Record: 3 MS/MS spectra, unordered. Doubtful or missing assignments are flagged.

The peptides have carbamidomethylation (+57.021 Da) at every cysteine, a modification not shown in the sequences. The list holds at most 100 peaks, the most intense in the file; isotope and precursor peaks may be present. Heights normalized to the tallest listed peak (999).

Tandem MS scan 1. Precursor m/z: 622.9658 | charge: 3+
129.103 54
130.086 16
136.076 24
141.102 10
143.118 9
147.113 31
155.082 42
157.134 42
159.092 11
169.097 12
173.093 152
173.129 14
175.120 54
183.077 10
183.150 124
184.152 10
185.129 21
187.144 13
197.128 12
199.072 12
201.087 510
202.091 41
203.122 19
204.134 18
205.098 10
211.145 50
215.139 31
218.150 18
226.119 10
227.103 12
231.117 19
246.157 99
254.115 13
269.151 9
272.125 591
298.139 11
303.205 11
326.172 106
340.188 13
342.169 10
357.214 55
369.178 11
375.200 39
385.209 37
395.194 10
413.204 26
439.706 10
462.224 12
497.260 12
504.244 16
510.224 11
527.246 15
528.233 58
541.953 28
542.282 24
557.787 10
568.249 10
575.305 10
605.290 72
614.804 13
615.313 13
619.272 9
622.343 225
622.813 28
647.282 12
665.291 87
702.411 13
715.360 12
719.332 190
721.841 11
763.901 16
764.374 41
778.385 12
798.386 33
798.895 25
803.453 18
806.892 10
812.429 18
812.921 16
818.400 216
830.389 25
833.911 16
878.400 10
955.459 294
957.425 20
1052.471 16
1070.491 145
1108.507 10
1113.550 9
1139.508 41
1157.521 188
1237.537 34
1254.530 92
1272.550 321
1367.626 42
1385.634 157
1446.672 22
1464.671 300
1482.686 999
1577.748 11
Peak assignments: 175.120 is y1, 246.157 is y2, 375.200 is y3, 504.244 is y4, 605.290 is y5, 719.332 is y6, 818.400 is y7, 955.459 is y8, 1070.491 is y9, 1157.521 is y10, 1272.550 is y11, 1385.634 is y12, 1482.686 is y13, 798.386 is y14++, 833.911 is y15++, 201.087 is b2, 272.125 is b3, 385.209 is b4, 1052.471 is y9-H2O, 1139.508 is y10-H2O, 1254.530 is y11-H2O, 1367.626 is y12-H2O, 1464.671 is y13-H2O, 1577.748 is y14-H2O, 183.077 is b2-H2O, 254.115 is b3-H2O, 173.093 is a2, 357.214 is a4, 157.134 is int. AL-CO, 183.150 is int. LP-CO, 185.129 is int. AL, 211.145 is int. LP, 326.172 is int. PLD, 413.204 is int. PLDS, 528.233 is int. PLDSN(+0.98), 665.291 is int. PLDSN(+0.98)H, 184.152 is int. LP-CO 13C, 202.091 is b2 13C, 798.895 is y14++ 13C
Hits:
1) AEALPLDSN(+0.98)HVNTEEAR, probability 0.99
Calculated mass: 1865.8755 Da
Backbone bonds with an ion: 15 of 16
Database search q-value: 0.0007

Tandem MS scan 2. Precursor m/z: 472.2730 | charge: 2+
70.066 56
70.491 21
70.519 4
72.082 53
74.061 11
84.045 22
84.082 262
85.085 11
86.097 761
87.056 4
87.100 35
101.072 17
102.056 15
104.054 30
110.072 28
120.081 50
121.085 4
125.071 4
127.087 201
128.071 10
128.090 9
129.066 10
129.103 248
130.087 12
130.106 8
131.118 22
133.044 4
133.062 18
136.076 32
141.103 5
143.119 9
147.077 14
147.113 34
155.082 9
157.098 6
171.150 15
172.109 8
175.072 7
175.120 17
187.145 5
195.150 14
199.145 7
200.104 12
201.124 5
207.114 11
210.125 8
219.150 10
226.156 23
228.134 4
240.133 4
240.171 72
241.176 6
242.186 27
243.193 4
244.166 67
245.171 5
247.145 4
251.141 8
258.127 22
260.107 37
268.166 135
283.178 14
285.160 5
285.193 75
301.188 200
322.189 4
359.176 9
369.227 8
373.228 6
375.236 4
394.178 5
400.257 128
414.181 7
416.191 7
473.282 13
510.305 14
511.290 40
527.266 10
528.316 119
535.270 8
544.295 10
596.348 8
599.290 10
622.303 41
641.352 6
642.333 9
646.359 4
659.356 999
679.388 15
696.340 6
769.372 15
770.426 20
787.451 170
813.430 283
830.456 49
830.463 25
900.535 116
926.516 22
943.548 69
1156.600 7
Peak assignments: 147.113 is y1, 244.166 is y2, 301.188 is y3, 400.257 is y4, 528.316 is y5, 659.356 is y6, 830.456 is y7, 285.193 is b2, 544.295 is b4, 129.103 is y1-H2O, 130.087 is y1-NH3, 226.156 is y2-H2O, 283.178 is y3-H2O, 511.290 is y5-NH3, 642.333 is y6-NH3, 813.430 is y7-NH3, 268.166 is b2-NH3, 527.266 is b4-NH3, 943.548 is parent, 127.087 is int. GP-CO, 155.082 is int. GP, 157.098 is int. VG, 228.134 is int. QV, 260.107 is int. MQ, 285.160 is int. QVG, 359.176 is int. MQV, 416.191 is int. MQVG, 70.066 is P immonium, 72.082 is V immonium, 84.045 is Q-NH3 immonium, 84.082 is K-NH3 immonium, 86.097 is L/I immonium, 101.072 is Q immonium, 104.054 is M immonium, 85.085 is K-NH3 immonium 13C, 87.100 is L/I immonium 13C, 128.090 is int. GP-CO 13C, 130.106 is y1-H2O 13C, 245.171 is y2 13C
Hits:
1) LK(+43.01)MQVGPK, probability 0.85
Calculated mass: 942.5321 Da
Backbone bonds with an ion: 7 of 7
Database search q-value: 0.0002

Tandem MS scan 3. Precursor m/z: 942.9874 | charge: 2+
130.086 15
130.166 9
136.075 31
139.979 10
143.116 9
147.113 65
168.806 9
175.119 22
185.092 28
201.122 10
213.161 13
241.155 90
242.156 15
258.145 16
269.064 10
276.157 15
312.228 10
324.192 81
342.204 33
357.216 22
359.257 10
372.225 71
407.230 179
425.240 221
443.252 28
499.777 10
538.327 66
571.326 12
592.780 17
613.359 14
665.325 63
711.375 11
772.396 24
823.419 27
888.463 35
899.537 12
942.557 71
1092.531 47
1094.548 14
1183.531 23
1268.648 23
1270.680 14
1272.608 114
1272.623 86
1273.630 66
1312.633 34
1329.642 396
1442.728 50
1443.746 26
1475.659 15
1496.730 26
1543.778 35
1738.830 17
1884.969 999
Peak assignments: 147.113 is y1, 276.157 is y2, 888.463 is y7, 1272.623 is y11, 1329.642 is y12, 665.325 is y12++, 1442.728 is y13, 1543.778 is y14, 772.396 is y14++, 241.155 is b2, 342.204 is b3, 443.252 is b4, 613.359 is b6, 1268.648 is b12, 1496.730 is b14, 130.086 is y1-NH3, 258.145 is y2-H2O, 1312.633 is y12-NH3, 324.192 is b3-H2O, 425.240 is b4-H2O, 538.327 is b5-H2O, 213.161 is a2, 1884.969 is parent, 201.122 is int. VT, 242.156 is b2 13C, 1273.630 is y11 13C, 1443.746 is y13 13C
Hits:
1) (+27.99)-IVTTLGPATDRDNNLEK, probability 0.65
2) IVT(+27.99)TLGPATDRDNNLEK, probability 0.20

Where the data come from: The biological material was derived from Enterobacter cloacae. Enzyme used for proteolysis: trypsin. The measurements were made on Q Exactive Plus. These are deconvoluted peaks, so an ion of higher charge, the precursor included, can appear at its 1+ m/z.